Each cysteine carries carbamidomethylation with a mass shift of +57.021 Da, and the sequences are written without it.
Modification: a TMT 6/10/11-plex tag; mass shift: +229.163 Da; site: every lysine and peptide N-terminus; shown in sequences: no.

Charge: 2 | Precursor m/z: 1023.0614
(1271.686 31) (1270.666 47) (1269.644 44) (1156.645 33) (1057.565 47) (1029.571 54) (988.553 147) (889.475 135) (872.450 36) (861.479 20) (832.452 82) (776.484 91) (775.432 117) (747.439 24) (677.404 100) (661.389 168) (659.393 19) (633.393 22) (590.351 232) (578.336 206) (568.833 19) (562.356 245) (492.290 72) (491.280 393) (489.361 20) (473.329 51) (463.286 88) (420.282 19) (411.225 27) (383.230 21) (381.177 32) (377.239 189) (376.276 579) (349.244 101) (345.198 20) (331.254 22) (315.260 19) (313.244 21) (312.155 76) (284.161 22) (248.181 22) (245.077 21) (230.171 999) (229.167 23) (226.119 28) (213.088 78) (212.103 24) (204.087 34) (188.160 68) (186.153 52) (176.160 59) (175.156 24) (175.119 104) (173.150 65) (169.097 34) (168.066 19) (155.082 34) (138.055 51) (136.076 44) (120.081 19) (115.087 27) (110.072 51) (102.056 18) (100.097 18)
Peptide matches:
- FNVANGGPAPDVVSDK [99%]
Modifications: only the fixed ones
Theoretical neutral mass: 2044.0995 Da
Precursor mass error: +4.3 ppm
Explained intensity: 79%
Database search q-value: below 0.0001
From protein: Phosphoglucomutase-like protein 5 (Pgm5, Q8BZF8)
Order taken from the database: P8-A9, P10-D11, S14-D15
Marked peaks:
(1271.686 31)[n/a] (1270.666 47)[n/a] (1269.644 44)[b11] (1156.645 33)[y9] (1057.565 47)[b9] (1029.571 54)[a9] (988.553 147)[y7] (889.475 135)[b7] (872.450 36)[b7-NH3] (861.479 20)[a7] (832.452 82)[b6] (776.484 91)[n/a] (775.432 117)[b5] (747.439 24)[a5] (677.404 100)[y4] (661.389 168)[b4] (659.393 19)[y4-H2O] (633.393 22)[a4] (590.351 232)[b3] (578.336 206)[y3] (568.833 19)[n/a] (562.356 245)[a3] (492.290 72)[n/a] (491.280 393)[b2] (489.361 20)[n/a] (473.329 51)[n/a] (463.286 88)[a2] (420.282 19)[n/a] (411.225 27)[int. PDVV] (383.230 21)[n/a] (381.177 32)[int. PAPD] (377.239 189)[b1] (376.276 579)[y1] (349.244 101)[a1] (345.198 20)[n/a] (331.254 22)[n/a] (315.260 19)[n/a] (313.244 21)[n/a] (312.155 76)[int. PDV] (284.161 22)[n/a] (248.181 22)[n/a] (245.077 21)[n/a] (230.171 999)[intact tag] (229.167 23)[n/a] (226.119 28)[int. GPA] (213.088 78)[int. PD] (212.103 24)[int. GGP] (204.087 34)[n/a] (188.160 68)[n/a] (186.153 52)[n/a] (176.160 59)[n/a] (175.156 24)[n/a] (175.119 104)[n/a] (173.150 65)[n/a] (169.097 34)[int. PA] (168.066 19)[n/a] (155.082 34)[int. GP] (138.055 51)[n/a] (136.076 44)[n/a] (120.081 19)[Imm-F] (115.087 27)[n/a] (110.072 51)[n/a] (102.056 18)[n/a] (100.097 18)[n/a]

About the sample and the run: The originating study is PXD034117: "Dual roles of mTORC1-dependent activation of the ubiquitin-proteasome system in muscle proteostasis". The specimen is from Mus musculus. Conditions of this sample: material: skeletal muscle. For digestion, trypsin was used. The instrument in this experiment was Q Exactive HF.